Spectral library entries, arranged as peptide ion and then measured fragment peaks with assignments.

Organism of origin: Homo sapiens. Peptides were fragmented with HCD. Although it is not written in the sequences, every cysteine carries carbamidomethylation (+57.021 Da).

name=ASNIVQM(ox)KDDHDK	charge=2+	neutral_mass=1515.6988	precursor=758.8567
#ProductMz;Abundance;Annotation
129.102;78;y1-18
131.081;51;a2
147.113;85;y1
159.076;82;b2
200.139;309;internal-NI-28
202.082;172;internal-SN
228.134;182;internal-NI
245.124;83;a3
253.093;168;internal-DH
255.108;269;b3-18
256.093;50;b3-17
262.139;286;y2
273.119;999;b3
274.103;65;
315.166;121;internal-SNI
327.202;52;internal-NIV
340.197;64;
341.181;150;
358.208;707;a4
368.120;74;internal-DDH
368.192;80;b4-18
372.187;56;
381.188;53;y3-18
386.203;579;b4
399.198;489;y3
440.250;103;
457.276;71;a5
468.245;64;b5-17
483.146;50;internal-DDHD
485.271;157;b5
496.214;101;y4-18
508.211;75;y8-17^2
514.225;289;y4
534.259;60;y9-64^2
566.258;102;y9^2
611.241;96;y5-18
629.252;275;y5
669.319;51;
691.337;60;
694.353;463;
695.455;100;
726.857;177;p-64^2
733.318;56;
805.310;71;
806.375;49;
840.384;294;y7-64
904.382;211;y7
921.405;105;
933.405;81;
950.432;172;
951.417;430;
968.442;286;y8-64
985.400;71;
997.403;56;
1014.429;120;y8-18
1015.414;220;y8-17
1032.439;201;y8
1049.499;115;
1054.514;53;b10-64
1067.510;690;y9-64
1077.496;67;
1113.497;70;y9-18
1131.508;378;y9
1180.595;79;y10-64
Estimated confidence: 99%

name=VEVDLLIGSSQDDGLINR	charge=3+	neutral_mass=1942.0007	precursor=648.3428
#ProductMz;Abundance;Annotation
101.071;133;imm(Q)
102.055;110;imm(E)
110.071;152;
114.546;75;
120.080;424;
129.103;117;
133.913;80;
136.076;185;
159.092;163;
173.129;136;
175.119;216;y1
198.088;77;internal-SQ-18
199.181;233;internal-LL-28
201.123;643;a2
215.139;112;
216.099;154;internal-SQ
227.176;110;internal-LL
229.118;923;b2
240.135;108;
272.135;74;y2-17
289.164;208;y2
325.185;96;
326.137;109;
328.186;411;b3
331.125;79;internal-SQD
342.202;352;internal-DLL
344.149;131;
402.245;312;y3
429.410;74;
439.224;71;
441.276;215;
443.212;309;b4
455.295;123;
456.735;166;y8-18^2
457.229;315;y8-17^2
515.336;153;y4
528.313;128;
556.300;340;b5
570.315;347;
571.331;75;
572.353;475;y5
641.400;177;
663.794;101;
669.384;466;b6
687.379;470;y6
689.763;80;
712.864;76;
730.403;112;
761.941;72;
782.478;79;b7
784.409;125;y7-18
802.404;999;y7
803.428;143;
813.452;78;
913.432;266;y8-17
914.465;129;
930.456;360;y8
1017.527;211;
1104.562;184;
1143.573;128;
1161.549;660;y11
1162.589;167;
1217.268;72;
1239.625;90;b12-17
Estimated confidence: 99%

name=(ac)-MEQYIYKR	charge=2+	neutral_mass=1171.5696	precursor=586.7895
#ProductMz;Abundance;Annotation
110.071;20;
120.080;18;
129.066;105;
129.102;71;
136.076;122;imm(Y)
146.052;15;
146.063;344;a1
147.076;86;
174.058;358;b1
175.119;343;y1
212.102;19;
240.097;251;internal-EQ-18
247.106;34;
249.158;44;
250.155;14;
258.108;327;internal-EQ
264.132;21;internal-QY-28
272.170;17;
286.085;20;
286.186;21;y2-17
292.130;17;internal-QY
292.163;15;internal-YK
303.100;237;b2
303.213;146;y2
320.126;128;
341.127;16;
371.718;66;y5^2
374.207;33;
375.164;13;
403.160;82;a3
405.213;15;internal-QYI
417.123;49;
421.166;35;
426.740;180;
427.233;276;y6-17^2
431.158;241;b3
435.743;98;y6^2
445.252;13;
449.249;50;y3-17
466.277;596;y3
482.747;246;
491.260;382;y7-18^2
500.265;227;y7^2
532.279;40;
566.220;18;
577.779;51;
578.271;69;
579.360;613;y4
594.222;173;b4
645.369;84;
646.348;46;
725.389;37;
742.423;999;y5
758.445;50;
777.374;15;
818.330;44;
852.471;16;
853.459;130;y6-17
870.480;497;y6
964.480;58;
981.512;91;y7-18
982.502;118;y7-17
997.414;20;
999.522;390;y7
Estimated confidence: 99%

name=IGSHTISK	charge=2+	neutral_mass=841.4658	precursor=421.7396
#ProductMz;Abundance;Annotation
110.072;318;imm(H)
120.333;45;
121.954;48;
129.102;869;y1-18
130.079;48;
130.087;484;y1-17
130.292;46;
136.076;149;
147.112;615;y1
153.327;46;
163.109;53;
171.113;132;b2
175.119;154;
192.957;68;
192.977;98;
195.071;58;
222.724;67;
225.097;130;internal-SH
234.145;419;y2
247.107;179;
279.171;68;
280.495;88;
282.120;72;internal-GSH
284.165;100;y5-18^2
293.173;84;y5^2
293.674;98;
336.685;87;y6^2
346.834;83;
347.232;86;y3
365.199;462;y7^2
382.169;120;
383.167;157;internal-GSHT
399.683;125;
448.276;395;y4
478.243;177;b5-18
496.251;177;b5
565.266;114;
585.337;150;y5
672.366;142;y6
708.274;155;
729.389;999;y7
Estimated confidence: 99%